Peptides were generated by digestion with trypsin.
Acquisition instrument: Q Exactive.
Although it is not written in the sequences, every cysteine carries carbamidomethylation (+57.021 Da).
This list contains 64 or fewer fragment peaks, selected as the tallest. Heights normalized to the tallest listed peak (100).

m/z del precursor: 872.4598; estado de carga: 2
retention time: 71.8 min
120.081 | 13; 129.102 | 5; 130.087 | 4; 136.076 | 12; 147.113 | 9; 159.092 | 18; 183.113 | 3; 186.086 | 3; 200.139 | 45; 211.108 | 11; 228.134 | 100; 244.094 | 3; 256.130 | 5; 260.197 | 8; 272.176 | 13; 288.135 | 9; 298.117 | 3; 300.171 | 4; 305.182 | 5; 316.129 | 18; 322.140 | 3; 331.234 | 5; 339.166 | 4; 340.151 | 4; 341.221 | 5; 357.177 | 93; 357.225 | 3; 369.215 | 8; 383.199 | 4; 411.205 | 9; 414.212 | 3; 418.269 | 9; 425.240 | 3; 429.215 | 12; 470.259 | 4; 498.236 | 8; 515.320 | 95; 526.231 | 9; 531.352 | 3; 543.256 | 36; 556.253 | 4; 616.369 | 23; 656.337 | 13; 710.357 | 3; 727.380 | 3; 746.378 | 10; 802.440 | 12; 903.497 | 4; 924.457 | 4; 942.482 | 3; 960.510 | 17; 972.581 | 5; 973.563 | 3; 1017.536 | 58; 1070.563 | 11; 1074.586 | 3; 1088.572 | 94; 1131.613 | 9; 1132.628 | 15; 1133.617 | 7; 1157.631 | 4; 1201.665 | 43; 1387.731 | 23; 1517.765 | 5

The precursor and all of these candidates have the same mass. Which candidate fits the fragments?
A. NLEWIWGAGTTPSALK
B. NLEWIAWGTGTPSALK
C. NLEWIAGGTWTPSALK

C: NLEWIAGGTWTPSALK.

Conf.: almost certain
Annotated peaks: y1-H2O at 129.102; y1-NH3 at 130.087; y1 at 147.113; Imm-W at 159.092; AGG internal at 186.086; a2 at 200.139; b2-NH3 at 211.108; b2 at 228.134; PSA internal at 256.130; y2 at 260.197; WI-CO internal at 272.176; TW internal at 288.135; EW-H2O internal at 298.117; WI internal at 300.171; EW internal at 316.129; y3 at 331.234; b3-H2O at 339.166; b3-NH3 at 340.151; b3 at 357.177; PSAL internal at 369.215; LEW-H2O internal at 411.205; y4 at 418.269; LEW internal at 429.215; y5 at 515.320; b4-NH3 at 526.231; b4 at 543.256; y6 at 616.369; b5 at 656.337; b6-NH3 at 710.357; b6 at 727.380; y7 at 802.440; y8 at 903.497; b9-H2O at 924.457; b9 at 942.482; y9 at 960.510; y10 at 1017.536; y11-H2O at 1070.563; y11 at 1088.572; y12 at 1201.665; y13 at 1387.731